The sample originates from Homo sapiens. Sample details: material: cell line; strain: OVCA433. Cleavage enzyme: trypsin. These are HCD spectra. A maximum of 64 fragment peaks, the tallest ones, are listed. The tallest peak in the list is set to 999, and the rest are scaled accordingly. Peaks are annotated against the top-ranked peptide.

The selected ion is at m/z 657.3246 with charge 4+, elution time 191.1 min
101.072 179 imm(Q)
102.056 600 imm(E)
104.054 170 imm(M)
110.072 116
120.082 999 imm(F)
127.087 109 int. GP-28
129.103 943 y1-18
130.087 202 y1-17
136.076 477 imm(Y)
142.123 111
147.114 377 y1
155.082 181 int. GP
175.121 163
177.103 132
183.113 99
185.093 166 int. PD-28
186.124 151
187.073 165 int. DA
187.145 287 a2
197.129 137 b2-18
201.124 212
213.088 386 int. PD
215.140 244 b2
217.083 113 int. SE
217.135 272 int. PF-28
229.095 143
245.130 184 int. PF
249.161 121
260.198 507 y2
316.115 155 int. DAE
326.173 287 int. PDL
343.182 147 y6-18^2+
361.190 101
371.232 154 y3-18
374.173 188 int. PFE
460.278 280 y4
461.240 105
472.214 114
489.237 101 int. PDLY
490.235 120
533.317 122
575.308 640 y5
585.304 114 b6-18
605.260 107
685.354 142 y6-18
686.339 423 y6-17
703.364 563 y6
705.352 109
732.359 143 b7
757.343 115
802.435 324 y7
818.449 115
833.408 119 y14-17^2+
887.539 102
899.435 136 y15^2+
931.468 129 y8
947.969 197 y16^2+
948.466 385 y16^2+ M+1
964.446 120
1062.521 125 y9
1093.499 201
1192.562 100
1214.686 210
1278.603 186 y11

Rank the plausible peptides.
ITSGPFEPDLYKSEMEVQDAELK 99%

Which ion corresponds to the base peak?
Ion imm(F) is the peak at m/z 120.082: the immonium ion of phenylalanine.

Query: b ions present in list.
b2 and b7.

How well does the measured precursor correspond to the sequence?
Error in ppm: +6.6 (calculated m/z 657.3203).

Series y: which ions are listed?
y1, y2, y4, y5, y6, y7, y8, y9, y11, y15 and y16.